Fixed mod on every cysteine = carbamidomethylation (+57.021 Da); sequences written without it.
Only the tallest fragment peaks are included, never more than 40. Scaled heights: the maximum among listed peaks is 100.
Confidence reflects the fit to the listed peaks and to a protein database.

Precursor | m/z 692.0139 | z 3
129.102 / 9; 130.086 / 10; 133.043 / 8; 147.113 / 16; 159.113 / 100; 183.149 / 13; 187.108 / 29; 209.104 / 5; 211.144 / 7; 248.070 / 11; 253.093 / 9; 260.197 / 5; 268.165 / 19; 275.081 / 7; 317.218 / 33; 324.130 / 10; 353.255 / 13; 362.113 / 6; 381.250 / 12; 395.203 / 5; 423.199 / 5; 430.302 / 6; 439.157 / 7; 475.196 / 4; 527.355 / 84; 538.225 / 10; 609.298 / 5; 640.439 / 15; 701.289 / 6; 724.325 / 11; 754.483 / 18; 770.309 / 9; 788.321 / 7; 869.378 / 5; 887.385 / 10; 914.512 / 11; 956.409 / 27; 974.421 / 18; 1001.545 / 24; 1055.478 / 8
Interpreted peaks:
m/z 147.11: y1
m/z 260.20: y2
m/z 317.22: y3
m/z 159.11: y3++
m/z 430.30: y4
m/z 527.36: y5
m/z 640.44: y6
m/z 754.48: y7
m/z 914.51: y8
m/z 1001.55: y9
m/z 187.11: b2
m/z 609.30: b6
m/z 724.33: b7
m/z 887.39: b8
m/z 974.42: b9
m/z 129.10: y1-H2O
m/z 130.09: y1-NH3
m/z 268.17: b3-H2O
m/z 869.38: b8-H2O
m/z 956.41: b9-H2O
m/z 1055.48: b10-H2O
m/z 183.15: internal LP-CO
m/z 209.10: internal AH
m/z 211.14: internal LP
m/z 248.07: internal SC
m/z 253.09: internal HD
m/z 275.08: internal CN
m/z 324.13: internal DAH
m/z 362.11: internal SCN
m/z 381.25: internal LPIG
m/z 423.20: internal VDAH
m/z 439.16: internal DAHD
m/z 475.20: internal SCNL
m/z 133.04: Imm-C(cam)
Assignment: SVVDAHDYSVSCNLPIGLK
Posterior probability: 0.99
Calculated monoisotopic mass: 2073.0201 Da
Mass error: -0.1 ppm
Explained intensity: 92%
Backbone bonds with an ion: 14 of 18
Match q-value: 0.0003

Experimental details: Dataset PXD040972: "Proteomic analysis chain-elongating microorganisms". Recorded for this sample: organism: Clostridium kluyveri-dominated enrichment culture; material: cell pellet; medium: mineral medium. The proteins had been digested by trypsin. Instrument used: Q Exactive. Fragmentation used: HCD.